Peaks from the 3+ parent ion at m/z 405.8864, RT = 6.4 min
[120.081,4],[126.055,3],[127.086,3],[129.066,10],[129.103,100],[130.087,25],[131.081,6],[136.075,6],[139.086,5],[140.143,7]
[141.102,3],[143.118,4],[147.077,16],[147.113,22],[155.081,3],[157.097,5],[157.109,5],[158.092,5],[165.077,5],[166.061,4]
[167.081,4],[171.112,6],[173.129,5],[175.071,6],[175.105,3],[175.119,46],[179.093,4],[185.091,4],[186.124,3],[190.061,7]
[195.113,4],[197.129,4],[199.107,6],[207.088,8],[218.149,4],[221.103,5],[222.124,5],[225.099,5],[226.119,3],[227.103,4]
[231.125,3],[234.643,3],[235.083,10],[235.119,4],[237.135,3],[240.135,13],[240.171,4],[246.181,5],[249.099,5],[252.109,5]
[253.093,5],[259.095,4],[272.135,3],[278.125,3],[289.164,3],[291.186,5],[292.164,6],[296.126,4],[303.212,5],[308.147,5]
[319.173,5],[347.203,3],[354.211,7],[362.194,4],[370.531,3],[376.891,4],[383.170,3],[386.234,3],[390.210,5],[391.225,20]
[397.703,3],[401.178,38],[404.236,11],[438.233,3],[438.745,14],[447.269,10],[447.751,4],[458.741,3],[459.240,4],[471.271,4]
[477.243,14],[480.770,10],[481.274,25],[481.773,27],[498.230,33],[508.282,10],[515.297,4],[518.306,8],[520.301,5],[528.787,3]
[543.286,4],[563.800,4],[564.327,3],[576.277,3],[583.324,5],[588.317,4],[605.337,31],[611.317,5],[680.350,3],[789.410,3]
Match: REDPISAGSRK (99%)
Modifications: none
Molecular formula: C49H86N18O18
Calculated mass: 1214.6367 Da
Error: +0.5 ppm
Explained intensity: 35%
Cleavages seen: 7 of 10
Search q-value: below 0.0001
Protein: G protein-regulated inducer of neurite outgrowth 1 (GPRIN1, Q7Z2K8)
Taxon: Homo sapiens
Measured neutral mass: 1214.637 Da
Peak labels: y(1)-H2O (129.103); y(1)-NH3 (130.087); y(1) (147.113); y(2) (303.212); b(3)-H2O (383.170); b(3) (401.178); y(4) (447.269); b(4) (498.230); y(5) (518.306); a(5) (583.324); y(6)-NH3 (588.317); y(6) (605.337); b(5) (611.317)

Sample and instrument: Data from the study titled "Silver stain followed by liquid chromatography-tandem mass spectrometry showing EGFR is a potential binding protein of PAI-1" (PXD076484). Sample species: Homo sapiens. Sample details: strain: Panc-1; material: pancreatic ductal adenocarcinoma cells; treatment: pull-down with bait Flag-PAI-1; extract: anti-Flag immunoprecipitate. Enzymatic digestion was performed using trypsin. Spectra were acquired by HCD fragmentation; the instrument was Q Exactive Plus.